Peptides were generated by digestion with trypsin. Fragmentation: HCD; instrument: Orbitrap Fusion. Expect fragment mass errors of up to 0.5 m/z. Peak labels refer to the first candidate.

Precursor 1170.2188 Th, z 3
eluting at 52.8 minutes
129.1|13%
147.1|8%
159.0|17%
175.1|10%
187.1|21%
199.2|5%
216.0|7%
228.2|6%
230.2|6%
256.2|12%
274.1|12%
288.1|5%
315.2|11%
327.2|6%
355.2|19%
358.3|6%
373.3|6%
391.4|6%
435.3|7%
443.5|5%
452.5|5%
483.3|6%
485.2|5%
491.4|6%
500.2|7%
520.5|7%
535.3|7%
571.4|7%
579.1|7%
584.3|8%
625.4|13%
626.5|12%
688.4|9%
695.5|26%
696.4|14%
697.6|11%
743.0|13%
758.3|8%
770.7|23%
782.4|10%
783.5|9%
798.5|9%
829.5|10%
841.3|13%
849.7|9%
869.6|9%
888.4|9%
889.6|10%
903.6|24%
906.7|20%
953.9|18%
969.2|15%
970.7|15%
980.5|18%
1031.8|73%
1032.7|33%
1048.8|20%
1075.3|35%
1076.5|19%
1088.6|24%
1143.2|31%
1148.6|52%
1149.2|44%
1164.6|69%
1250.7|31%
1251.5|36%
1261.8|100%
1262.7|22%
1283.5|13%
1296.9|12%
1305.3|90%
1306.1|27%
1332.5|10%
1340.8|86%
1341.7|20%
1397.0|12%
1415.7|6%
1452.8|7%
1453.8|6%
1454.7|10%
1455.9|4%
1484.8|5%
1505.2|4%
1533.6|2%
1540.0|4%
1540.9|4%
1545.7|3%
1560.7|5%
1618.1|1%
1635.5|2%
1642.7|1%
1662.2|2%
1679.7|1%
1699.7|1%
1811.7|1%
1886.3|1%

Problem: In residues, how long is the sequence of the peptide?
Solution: 33 residues in total.

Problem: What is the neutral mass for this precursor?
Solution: First m/z − 1.00728, then × 3: 3507.635 Da.

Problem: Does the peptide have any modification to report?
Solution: No, nothing to report.

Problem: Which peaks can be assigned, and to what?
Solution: 175.1 [y1], 625.4 [y5], 1283.5 [y12], 1811.7 [y17], 906.7 [y17^2], 1031.8 [y19^2], 1148.6 [y21^2], 1261.8 [y23^2], 1305.3 [y24^2], 1340.8 [y25^2], 1397.0 [y26^2], 1505.2 [y28^2], 1662.2 [y31^2], 187.1 [b2], 274.1 [b3], 373.3 [b4], 829.5 [b8], 1560.7 [b15], 849.7 [b16^2], 743.0 [b21^3], 980.5 [y9-H2O], 256.2 [b3-H2O], 355.2 [b4-H2O], 483.3 [b5-H2O], 584.3 [b6-H2O], 159.0 [a2], 688.4 [a7 or y19^3], 1164.6 [precursor-H2O^3]

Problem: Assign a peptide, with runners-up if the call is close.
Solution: SVSVQTNLASPEPHLHPSQSEDLGACAQFESSR (98%)